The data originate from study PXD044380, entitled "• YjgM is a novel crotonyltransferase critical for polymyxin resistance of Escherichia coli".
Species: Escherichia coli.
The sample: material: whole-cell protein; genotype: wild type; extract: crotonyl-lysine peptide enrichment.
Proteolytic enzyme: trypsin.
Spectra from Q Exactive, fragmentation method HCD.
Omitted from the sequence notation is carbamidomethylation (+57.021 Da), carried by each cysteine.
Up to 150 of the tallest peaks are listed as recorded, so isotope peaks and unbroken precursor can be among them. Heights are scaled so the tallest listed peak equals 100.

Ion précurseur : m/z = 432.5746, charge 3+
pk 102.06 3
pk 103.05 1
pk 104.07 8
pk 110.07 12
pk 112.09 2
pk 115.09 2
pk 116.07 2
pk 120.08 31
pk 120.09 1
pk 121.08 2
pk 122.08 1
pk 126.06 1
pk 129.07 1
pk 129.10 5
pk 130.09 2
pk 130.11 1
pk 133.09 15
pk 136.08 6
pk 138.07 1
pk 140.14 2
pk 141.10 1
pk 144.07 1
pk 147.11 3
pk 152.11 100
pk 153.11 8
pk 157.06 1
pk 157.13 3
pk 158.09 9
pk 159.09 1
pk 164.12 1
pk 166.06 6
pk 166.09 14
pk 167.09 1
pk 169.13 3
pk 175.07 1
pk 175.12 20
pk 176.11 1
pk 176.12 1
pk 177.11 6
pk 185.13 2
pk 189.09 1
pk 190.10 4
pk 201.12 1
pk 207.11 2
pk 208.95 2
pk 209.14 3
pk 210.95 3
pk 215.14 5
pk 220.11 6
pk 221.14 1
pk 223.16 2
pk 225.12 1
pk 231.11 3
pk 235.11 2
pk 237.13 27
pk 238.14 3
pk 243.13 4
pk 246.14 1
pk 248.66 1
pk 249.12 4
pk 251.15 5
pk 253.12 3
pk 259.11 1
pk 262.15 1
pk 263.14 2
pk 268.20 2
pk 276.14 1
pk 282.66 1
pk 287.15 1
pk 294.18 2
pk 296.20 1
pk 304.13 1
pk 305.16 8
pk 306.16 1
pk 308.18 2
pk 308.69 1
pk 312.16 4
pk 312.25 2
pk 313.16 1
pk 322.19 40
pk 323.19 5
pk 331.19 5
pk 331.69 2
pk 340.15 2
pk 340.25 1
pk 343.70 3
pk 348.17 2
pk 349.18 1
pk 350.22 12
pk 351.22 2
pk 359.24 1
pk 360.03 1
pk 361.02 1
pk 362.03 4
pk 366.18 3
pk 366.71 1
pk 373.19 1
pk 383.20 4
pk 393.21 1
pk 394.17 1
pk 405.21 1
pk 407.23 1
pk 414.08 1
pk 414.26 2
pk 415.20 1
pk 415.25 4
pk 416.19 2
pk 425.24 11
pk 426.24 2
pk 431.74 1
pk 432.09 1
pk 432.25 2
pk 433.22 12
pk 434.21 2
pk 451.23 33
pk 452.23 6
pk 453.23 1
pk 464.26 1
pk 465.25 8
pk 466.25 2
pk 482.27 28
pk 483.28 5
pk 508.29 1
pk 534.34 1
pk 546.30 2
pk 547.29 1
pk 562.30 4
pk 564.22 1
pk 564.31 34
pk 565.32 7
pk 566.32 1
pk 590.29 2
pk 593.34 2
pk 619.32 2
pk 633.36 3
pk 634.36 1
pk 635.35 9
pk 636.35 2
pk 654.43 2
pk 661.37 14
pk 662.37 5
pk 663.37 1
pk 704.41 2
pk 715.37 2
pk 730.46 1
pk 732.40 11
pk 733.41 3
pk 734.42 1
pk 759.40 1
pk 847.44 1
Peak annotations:
- imm. E, 102.06
- imm. H, 110.07
- imm. R-NH3, 112.09
- imm. F, 120.08
- imm. F isotope, 121.08
- AL-CO internal, 157.13
- y1-NH3, 158.09
- y1, 175.12
- y1 isotope, 176.12
- AL internal, 185.13
- a2, 209.14
- LE-CO internal, 215.14
- HL-CO internal, 223.16
- LE-H2O internal, 225.12
- b2, 237.13
- b2 isotope, 238.14
- LE internal, 243.13
- HL internal, 251.15
- y4++, 282.66
- y2-NH3, 305.16
- y2-NH3 isotope, 306.16
- DK[Crotonyl] internal, 312.16
- DK[Crotonyl] internal isotope, 313.16
- y2, 322.19
- y2 isotope, 323.19
- b5++, 331.19
- b5++ isotope, 331.69
- b3, 350.22
- b3 isotope, 351.22
- HLD internal, 366.18
- b6++, 366.71
- LDK[Crotonyl] internal, 425.24
- LDK[Crotonyl] internal isotope, 426.24
- y3-H2O, 433.22
- y3, 451.23
- y3 isotope, 452.23
- y3 2nd isotope, 453.23
- b4, 465.25
- b4 isotope, 466.25
- y4-H2O, 546.30
- y4-NH3, 547.29
- HLDK[Crotonyl] internal, 562.30
- y4, 564.31
- y4 isotope, 565.32
- y4 2nd isotope, 566.32
- y5, 635.35
- y5 isotope, 636.35
- b5, 661.37
- b5 isotope, 662.37
- b5 2nd isotope, 663.37
- a6, 704.41
- b6-NH3, 715.37
- b6, 732.40
- b6 isotope, 733.41
- b6 2nd isotope, 734.42
Best match: VHLDK[Crotonyl]ALEFR (0.99)
Molecular formula: C60H94N16O16; Monoisotopic mass: 1294.7034 Da; Precursor error: -1.1 ppm; Matched intensity: 54%; From protein: Chromosome partition protein MukB (mukB, Q8XDG0); Location: 283-292